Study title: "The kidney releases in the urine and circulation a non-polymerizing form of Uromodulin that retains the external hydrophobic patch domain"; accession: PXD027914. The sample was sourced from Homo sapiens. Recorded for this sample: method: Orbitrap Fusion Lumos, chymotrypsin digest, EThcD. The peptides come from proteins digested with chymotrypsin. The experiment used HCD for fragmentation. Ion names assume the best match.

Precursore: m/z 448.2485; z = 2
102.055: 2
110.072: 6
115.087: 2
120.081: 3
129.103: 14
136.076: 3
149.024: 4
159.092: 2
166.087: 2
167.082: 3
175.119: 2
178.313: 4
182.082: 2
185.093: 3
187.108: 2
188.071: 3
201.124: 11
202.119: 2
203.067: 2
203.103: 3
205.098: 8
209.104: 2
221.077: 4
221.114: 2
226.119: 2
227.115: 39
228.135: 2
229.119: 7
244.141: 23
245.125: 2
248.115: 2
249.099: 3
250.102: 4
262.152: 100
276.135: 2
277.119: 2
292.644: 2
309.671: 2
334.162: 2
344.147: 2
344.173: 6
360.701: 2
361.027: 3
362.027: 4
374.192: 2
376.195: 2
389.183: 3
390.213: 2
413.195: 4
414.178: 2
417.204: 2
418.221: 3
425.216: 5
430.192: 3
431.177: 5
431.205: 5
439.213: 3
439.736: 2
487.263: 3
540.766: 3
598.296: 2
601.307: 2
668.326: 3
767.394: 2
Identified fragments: none
ID: no confident match